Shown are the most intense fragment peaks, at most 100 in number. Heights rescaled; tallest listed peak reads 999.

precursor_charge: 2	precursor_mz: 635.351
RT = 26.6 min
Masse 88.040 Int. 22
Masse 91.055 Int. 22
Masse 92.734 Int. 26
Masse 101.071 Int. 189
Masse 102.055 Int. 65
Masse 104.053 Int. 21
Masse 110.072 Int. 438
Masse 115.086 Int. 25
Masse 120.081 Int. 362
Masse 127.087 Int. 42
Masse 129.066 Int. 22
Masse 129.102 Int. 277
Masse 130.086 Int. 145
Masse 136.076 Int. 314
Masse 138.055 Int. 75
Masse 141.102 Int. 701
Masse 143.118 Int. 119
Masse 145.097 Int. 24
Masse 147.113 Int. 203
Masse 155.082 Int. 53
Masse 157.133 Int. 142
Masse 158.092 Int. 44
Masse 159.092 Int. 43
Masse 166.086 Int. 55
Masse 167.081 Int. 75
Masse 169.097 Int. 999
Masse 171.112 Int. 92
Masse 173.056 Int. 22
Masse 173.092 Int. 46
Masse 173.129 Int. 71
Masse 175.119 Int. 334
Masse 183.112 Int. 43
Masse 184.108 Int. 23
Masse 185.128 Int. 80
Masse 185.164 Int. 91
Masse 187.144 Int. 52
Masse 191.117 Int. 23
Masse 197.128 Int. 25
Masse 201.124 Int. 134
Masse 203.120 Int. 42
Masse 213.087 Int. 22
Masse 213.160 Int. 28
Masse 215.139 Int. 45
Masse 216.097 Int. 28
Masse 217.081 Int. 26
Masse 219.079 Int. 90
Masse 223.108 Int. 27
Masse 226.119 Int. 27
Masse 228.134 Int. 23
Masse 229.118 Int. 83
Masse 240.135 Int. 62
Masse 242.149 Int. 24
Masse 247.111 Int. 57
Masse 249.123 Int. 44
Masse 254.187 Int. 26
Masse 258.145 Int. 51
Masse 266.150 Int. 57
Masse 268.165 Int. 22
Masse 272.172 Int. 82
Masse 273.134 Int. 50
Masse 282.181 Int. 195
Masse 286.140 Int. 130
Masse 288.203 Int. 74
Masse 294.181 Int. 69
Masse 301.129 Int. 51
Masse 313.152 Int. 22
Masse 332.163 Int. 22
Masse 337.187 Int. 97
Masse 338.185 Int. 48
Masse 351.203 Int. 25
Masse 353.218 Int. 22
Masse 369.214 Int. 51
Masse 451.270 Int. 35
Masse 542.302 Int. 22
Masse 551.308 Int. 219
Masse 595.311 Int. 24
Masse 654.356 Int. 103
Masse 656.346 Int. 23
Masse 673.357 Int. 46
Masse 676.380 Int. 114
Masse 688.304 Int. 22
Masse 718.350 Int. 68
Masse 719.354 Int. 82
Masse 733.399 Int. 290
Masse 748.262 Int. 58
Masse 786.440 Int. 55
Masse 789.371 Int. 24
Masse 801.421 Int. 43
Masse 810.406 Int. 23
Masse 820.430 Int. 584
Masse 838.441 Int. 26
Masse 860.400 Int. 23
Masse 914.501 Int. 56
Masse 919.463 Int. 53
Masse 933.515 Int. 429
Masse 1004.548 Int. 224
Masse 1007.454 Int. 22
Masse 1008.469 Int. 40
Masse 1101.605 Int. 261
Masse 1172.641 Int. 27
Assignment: PAPALSGPQYLR (0.99)
Modified residues: none
Formula: C58H92N16O16
Theoretical neutral mass: 1268.6877 Da
Share of listed intensity explained: 59%
Backbone bonds with an ion: 10 of 11
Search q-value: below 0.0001
Precursor neutral mass: 1268.687 Da
Order not shown by the fragments: P8-Q9
Interpreted peaks:
mz,ion
101.071,Q immonium
127.087,internal-GP-CO
136.076,Y immonium
141.102,a2
155.082,internal-GP
157.133,internal-AL-CO
158.092,y1-NH3
169.097,b2
173.129,internal-LS-CO
175.119,y1
183.112,internal-LS-H2O
185.128,internal-AL
201.124,internal-LS
226.119,internal-PQ
240.135,internal-APA
258.145,internal-LSG
266.150,b3
282.181,internal-PAL
288.203,y2
337.187,b4
353.218,internal-APAL
369.214,internal-PALS
451.270,y3
542.302,y10-H2O 2+
551.308,y10 2+
676.380,y5
733.399,y6
801.421,b9-H2O
820.430,y7
933.515,y8
1004.548,y9
1101.605,y10
1172.641,y11

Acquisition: Proteins were subjected to digestion with trypsin. Data were collected on Q Exactive.